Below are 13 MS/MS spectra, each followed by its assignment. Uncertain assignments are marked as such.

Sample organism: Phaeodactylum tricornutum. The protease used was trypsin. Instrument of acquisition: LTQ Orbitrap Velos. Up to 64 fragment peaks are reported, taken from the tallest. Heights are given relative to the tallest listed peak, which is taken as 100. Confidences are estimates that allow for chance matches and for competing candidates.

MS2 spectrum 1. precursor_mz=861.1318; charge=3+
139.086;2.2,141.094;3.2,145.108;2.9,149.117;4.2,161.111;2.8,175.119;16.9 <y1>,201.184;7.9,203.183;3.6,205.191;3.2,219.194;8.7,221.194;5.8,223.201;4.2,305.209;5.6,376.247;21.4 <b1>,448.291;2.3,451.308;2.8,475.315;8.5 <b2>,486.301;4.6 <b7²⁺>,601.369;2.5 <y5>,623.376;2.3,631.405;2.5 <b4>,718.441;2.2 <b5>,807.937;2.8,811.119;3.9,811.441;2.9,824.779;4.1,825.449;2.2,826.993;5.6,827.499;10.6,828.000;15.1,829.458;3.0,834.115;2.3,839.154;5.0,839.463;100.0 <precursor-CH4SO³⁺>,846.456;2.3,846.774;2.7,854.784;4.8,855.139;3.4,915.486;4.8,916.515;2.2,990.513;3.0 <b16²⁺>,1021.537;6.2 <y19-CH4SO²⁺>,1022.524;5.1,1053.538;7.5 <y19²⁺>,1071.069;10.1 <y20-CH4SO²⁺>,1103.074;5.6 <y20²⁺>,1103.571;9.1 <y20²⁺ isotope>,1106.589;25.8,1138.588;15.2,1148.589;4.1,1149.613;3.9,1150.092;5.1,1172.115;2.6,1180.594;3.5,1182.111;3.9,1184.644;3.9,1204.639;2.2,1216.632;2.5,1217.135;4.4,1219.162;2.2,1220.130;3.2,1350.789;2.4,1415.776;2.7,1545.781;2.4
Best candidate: (+304.21)-AVGVSPRPGFTTTM(+15.99)QEVVLDR isolated at M+1 (prob. 60%) / (+304.21)-AVGVSPRP(+15.99)GFTTTMQEVVLDR isolated at M+1 (prob. 25%)

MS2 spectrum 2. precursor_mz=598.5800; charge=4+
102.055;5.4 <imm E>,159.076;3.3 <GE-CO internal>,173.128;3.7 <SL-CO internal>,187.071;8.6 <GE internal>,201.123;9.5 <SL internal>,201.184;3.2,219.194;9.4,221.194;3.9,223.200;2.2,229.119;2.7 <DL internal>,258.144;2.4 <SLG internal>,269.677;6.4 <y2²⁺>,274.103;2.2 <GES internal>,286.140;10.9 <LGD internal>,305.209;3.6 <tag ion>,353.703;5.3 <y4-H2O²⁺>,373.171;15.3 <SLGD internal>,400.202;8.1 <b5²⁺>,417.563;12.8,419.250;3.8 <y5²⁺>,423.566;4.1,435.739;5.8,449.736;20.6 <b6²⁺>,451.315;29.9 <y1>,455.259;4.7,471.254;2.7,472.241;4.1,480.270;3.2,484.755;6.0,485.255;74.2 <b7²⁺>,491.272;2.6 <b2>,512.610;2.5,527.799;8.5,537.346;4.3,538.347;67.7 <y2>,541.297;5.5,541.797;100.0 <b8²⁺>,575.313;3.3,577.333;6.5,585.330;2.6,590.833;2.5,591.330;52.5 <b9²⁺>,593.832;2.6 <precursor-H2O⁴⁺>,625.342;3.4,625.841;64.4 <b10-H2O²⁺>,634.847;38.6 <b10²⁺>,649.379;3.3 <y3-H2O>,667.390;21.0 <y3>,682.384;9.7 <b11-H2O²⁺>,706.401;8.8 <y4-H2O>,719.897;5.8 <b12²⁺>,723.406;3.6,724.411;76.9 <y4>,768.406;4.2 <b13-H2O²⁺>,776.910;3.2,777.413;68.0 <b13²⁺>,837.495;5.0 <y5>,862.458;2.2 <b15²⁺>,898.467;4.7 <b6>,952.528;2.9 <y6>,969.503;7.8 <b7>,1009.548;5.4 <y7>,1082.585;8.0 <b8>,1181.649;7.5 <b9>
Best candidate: (+304.21)-ADHGNVALVSLGDLGESK(+304.21) isolated at M+1 (prob. 99%)
Mods: an iTRAQ 8-plex tag on the N-terminus and an iTRAQ 8-plex tag on K18
Calculated mass: 2389.3063 Da
Intensity explained: 88%
Bonds covered: 14 of 17
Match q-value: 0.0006

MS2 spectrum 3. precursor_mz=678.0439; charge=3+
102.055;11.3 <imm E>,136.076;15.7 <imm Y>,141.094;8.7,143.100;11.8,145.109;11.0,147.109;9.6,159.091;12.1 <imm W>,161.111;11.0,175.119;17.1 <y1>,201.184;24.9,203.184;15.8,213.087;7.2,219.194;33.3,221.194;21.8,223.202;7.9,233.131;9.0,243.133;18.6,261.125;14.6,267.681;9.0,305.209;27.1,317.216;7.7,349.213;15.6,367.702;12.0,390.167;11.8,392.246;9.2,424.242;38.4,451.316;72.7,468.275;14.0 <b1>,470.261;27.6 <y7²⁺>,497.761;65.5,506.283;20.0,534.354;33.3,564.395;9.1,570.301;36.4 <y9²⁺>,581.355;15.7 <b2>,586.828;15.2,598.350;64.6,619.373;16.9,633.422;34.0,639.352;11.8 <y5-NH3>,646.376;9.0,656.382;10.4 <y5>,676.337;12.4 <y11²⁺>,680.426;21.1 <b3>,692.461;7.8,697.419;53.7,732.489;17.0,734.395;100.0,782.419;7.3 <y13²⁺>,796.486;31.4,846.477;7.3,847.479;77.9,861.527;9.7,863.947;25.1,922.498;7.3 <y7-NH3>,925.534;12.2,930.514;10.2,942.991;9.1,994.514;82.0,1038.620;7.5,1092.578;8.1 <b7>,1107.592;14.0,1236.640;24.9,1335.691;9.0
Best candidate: (+304.21)-YIVPDAEPWPERVR isolated at M+1 (prob. 99%)
Mods: an iTRAQ 8-plex tag on the N-terminus
Calculated mass: 2030.0892 Da
Intensity explained: 16%
Bonds covered: 7 of 13
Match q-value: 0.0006

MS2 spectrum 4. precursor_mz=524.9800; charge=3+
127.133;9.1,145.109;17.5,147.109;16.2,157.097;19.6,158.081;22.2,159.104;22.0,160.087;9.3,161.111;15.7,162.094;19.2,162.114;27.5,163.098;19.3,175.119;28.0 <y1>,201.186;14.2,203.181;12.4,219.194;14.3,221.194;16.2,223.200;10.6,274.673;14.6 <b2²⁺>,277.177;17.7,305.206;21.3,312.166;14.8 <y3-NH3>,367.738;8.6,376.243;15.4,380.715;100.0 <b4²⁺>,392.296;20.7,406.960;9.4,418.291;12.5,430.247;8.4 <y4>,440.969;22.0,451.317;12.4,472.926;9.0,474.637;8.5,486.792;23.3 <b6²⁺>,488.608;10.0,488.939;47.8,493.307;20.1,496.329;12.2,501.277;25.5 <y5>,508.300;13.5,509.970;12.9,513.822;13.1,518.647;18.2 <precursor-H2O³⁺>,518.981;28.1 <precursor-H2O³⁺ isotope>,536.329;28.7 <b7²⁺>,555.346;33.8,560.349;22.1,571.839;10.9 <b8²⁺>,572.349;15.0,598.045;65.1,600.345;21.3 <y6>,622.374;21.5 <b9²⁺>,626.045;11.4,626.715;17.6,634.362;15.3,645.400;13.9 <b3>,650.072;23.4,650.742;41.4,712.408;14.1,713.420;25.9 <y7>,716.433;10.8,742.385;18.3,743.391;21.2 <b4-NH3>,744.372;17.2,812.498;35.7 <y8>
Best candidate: (+304.21)-SRPDVIVATPGR isolated at M+1 (prob. 99%)
Mods: an iTRAQ 8-plex tag on the N-terminus
Calculated mass: 1570.9098 Da
Intensity explained: 34%
Bonds covered: 9 of 11
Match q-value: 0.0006

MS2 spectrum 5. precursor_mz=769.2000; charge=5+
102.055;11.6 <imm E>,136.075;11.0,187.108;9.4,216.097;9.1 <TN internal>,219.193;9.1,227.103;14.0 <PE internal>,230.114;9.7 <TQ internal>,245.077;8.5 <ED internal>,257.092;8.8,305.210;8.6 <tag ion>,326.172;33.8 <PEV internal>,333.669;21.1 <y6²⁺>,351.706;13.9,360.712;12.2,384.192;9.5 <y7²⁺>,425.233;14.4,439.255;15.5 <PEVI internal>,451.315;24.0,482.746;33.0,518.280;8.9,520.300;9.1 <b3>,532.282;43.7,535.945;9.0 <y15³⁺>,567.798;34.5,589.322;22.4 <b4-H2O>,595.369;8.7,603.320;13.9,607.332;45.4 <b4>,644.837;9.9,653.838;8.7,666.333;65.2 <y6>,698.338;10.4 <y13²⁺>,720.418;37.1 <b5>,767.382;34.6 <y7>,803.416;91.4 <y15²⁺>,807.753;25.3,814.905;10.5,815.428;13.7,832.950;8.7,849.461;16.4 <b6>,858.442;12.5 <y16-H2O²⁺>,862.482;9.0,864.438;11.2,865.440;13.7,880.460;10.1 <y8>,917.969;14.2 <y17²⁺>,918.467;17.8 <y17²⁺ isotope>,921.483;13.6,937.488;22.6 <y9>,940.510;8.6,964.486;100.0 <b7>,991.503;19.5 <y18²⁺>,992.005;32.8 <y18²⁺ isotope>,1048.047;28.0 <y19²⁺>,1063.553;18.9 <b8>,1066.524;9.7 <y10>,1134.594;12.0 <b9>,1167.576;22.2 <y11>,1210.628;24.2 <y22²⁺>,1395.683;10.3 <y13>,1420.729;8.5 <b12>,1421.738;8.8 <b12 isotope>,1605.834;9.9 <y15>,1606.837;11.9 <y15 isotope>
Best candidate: (+304.21)-GGTSIEDVAATNPEVIFTQPIDITEGLTPEGAHR isolated at M+2 (prob. 95%)
Mods: an iTRAQ 8-plex tag on the N-terminus
Calculated mass: 3838.9532 Da
Intensity explained: 70%
Bonds covered: 19 of 33
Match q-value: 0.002

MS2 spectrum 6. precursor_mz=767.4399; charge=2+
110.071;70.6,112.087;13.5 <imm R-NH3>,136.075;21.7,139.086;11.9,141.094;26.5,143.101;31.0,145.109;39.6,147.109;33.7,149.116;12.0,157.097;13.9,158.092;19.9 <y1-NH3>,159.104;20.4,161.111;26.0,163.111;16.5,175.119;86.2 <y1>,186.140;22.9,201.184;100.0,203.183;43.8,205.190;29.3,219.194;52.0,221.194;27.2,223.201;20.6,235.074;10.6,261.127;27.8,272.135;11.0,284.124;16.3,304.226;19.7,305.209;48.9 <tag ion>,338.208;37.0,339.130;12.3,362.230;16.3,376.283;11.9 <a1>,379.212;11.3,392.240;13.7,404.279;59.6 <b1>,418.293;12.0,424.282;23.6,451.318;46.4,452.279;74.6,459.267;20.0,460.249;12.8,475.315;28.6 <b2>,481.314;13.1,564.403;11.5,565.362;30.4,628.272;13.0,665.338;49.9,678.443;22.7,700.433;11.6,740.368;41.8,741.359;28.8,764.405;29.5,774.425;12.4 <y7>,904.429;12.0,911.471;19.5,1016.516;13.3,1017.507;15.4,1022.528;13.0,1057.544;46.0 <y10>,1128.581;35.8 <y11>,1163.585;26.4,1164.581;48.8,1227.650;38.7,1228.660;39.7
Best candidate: (+304.21)-VAPGELC(+57.02)AVVGR isolated at M+2 (prob. 60%)

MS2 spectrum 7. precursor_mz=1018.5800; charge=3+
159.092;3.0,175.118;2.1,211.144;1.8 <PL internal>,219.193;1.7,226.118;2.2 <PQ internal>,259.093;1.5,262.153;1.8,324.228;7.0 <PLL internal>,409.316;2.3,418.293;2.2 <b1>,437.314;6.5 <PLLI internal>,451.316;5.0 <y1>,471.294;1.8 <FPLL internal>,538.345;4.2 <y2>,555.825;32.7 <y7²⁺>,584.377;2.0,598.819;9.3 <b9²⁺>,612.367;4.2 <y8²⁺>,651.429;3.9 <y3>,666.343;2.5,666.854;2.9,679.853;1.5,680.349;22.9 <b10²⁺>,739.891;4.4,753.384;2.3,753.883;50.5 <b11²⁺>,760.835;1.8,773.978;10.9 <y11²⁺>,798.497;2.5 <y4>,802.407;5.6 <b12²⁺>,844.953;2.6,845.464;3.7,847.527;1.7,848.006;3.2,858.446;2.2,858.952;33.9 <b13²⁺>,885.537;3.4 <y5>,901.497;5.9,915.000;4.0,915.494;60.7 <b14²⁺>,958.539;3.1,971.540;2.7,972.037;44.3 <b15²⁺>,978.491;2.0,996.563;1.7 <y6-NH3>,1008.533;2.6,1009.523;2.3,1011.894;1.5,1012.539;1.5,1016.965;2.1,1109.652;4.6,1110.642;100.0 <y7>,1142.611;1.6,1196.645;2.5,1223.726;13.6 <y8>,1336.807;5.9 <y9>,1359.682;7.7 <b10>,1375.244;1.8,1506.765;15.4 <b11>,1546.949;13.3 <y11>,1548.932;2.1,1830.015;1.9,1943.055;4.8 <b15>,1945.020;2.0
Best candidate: (+304.21)-IQAHGAENAYFPLLIPQSFLSK(+304.21) isolated at M+1 (prob. 99%)
Mods: an iTRAQ 8-plex tag on the N-terminus and an iTRAQ 8-plex tag on K22
Calculated mass: 3051.7007 Da
Intensity explained: 85%
Bonds covered: 13 of 21
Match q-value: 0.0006

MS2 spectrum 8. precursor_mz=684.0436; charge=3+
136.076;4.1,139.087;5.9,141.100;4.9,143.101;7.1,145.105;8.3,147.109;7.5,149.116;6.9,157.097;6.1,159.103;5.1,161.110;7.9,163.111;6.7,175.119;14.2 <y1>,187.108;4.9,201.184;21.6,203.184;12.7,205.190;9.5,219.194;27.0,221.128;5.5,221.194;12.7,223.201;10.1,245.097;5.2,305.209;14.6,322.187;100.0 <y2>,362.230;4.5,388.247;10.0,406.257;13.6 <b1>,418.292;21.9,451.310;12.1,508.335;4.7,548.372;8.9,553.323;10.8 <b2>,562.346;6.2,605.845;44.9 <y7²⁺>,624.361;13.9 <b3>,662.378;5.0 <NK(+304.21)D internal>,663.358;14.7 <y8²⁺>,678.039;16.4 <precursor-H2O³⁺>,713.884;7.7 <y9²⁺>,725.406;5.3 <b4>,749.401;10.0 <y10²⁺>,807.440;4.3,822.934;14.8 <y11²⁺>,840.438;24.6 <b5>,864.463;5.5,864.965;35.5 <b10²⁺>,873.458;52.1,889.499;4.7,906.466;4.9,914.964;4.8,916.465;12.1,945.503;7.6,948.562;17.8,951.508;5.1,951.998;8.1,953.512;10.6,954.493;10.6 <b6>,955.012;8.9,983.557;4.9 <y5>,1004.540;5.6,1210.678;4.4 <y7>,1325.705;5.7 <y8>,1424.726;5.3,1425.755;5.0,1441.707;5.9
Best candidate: (+304.21)-TFATN(+0.98)NINK(+304.21)DFR (prob. 99%)
Mods: an iTRAQ 8-plex tag on the N-terminus, deamidation on N5 and an iTRAQ 8-plex tag on K9
Calculated mass: 2049.1105 Da
Intensity explained: 45%
Bonds covered: 9 of 11
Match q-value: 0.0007

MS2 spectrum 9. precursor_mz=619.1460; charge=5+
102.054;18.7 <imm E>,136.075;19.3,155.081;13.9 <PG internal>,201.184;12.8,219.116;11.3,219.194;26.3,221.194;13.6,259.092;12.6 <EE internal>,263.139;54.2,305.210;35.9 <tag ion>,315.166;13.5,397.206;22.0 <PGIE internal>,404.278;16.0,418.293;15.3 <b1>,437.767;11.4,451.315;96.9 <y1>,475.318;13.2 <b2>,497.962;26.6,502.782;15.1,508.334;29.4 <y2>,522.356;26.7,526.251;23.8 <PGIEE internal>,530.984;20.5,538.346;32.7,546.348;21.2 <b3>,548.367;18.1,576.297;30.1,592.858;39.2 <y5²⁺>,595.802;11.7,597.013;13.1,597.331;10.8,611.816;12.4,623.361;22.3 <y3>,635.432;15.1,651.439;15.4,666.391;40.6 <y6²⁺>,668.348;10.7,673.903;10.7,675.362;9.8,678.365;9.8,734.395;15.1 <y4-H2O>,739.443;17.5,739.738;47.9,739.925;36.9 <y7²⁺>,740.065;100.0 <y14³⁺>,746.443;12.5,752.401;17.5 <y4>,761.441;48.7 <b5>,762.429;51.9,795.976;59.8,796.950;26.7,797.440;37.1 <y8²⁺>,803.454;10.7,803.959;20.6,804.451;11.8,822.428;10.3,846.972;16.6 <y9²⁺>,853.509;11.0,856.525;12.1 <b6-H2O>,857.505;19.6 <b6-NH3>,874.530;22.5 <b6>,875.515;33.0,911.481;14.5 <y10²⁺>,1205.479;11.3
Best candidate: (+304.21)-LGATNIPGIEEVN(+0.98)FFK(+304.21)EDGK(+304.21) (prob. 98%)
Mods: an iTRAQ 8-plex tag on the N-terminus, deamidation on N13, an iTRAQ 8-plex tag on K16 and an iTRAQ 8-plex tag on K20
Calculated mass: 3090.7005 Da
Intensity explained: 48%
Bonds covered: 15 of 19
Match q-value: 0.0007

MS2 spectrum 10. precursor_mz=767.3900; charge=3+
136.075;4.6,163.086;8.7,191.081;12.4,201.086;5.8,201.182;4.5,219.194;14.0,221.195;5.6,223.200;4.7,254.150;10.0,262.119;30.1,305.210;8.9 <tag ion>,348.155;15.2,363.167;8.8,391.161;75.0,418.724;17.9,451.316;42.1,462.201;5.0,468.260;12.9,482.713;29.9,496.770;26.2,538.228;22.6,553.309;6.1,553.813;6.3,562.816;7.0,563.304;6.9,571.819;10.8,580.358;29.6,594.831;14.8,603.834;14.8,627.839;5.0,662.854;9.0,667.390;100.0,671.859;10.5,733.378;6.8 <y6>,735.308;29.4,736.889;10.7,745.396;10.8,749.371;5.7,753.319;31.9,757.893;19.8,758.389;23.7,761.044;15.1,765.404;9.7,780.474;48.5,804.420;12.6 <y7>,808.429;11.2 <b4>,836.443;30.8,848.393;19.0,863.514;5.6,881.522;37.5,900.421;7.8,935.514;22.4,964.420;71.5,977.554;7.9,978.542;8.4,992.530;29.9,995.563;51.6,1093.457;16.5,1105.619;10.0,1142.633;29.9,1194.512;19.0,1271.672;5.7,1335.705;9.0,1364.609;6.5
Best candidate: (+304.21)-M(+15.99)AWVIDNDDIAQTISER isolated at M+3 (prob. 40%) / (+304.21)-MASRLDAC(+57.02)C(+57.02)SRIETAVR (prob. 10%)

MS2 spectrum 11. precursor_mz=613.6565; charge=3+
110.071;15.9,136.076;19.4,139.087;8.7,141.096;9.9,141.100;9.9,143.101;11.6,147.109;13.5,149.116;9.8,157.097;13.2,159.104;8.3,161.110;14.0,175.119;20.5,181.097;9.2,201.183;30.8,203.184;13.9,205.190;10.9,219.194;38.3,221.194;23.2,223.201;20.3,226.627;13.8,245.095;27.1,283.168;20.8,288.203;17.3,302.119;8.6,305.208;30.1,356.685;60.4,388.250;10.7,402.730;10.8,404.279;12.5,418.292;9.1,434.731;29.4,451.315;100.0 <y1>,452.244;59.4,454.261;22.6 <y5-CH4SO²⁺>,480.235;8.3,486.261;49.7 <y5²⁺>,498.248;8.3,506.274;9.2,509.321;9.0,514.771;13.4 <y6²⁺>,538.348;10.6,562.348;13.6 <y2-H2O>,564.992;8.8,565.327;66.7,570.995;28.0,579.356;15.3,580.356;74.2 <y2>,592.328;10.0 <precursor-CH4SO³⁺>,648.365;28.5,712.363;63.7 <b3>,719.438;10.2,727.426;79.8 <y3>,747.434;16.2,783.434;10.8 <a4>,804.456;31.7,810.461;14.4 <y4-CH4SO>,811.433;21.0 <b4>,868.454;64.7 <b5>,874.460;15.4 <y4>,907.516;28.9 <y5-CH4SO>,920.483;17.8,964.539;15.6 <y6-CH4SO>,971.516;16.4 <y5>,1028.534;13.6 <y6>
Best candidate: (+304.21)-M(+31.99)LMVGPM(+15.99)FEK(+304.21) (prob. 60%) / (+304.21)-MLM(+31.99)VGPM(+15.99)FEK(+304.21) (prob. 25%)

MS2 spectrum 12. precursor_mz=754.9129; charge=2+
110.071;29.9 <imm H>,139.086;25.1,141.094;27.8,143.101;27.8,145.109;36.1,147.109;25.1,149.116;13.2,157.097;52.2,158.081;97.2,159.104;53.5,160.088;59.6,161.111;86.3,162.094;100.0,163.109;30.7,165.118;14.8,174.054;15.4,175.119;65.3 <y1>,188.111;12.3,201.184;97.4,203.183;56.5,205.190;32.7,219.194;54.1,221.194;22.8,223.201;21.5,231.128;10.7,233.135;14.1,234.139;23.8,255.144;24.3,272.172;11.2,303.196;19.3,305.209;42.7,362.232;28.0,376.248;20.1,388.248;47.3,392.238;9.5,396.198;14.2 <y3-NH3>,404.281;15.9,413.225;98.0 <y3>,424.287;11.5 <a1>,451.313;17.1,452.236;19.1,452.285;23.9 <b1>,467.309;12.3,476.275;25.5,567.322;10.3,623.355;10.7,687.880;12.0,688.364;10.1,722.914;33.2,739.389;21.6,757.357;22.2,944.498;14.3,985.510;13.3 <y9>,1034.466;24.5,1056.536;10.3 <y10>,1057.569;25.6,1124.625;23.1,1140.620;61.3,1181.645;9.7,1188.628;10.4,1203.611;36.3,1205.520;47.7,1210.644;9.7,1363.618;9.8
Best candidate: (+304.21)-FAGSTVIDHTR isolated at M+1 (prob. 60%)

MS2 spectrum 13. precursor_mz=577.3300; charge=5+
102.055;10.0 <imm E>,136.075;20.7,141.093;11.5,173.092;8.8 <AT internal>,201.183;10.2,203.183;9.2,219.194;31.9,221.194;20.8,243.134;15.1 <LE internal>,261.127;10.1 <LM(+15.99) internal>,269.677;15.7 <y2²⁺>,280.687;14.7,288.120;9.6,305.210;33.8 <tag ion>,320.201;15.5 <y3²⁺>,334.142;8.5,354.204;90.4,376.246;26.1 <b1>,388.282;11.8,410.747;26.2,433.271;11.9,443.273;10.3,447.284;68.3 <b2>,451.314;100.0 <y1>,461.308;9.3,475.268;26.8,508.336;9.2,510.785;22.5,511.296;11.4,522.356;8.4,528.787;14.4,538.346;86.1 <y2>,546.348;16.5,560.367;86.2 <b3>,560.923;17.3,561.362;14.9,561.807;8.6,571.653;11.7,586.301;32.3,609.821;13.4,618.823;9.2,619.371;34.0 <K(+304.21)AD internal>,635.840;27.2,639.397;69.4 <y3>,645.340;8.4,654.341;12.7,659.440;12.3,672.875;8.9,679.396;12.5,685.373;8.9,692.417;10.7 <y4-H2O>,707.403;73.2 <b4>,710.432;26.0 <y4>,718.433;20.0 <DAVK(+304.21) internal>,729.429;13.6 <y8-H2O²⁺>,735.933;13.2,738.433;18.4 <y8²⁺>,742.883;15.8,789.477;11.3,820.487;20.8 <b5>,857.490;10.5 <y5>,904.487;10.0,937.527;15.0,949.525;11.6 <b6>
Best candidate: (+304.21)-AALM(+15.99)LEATDAVK(+304.21)ADFATSK(+304.21) isolated at M+1 (prob. 99%)
Mods: an iTRAQ 8-plex tag on the N-terminus, oxidation on M4, an iTRAQ 8-plex tag on K12 and an iTRAQ 8-plex tag on K19
Calculated mass: 2880.6035 Da
Intensity explained: 54%
Bonds covered: 12 of 18
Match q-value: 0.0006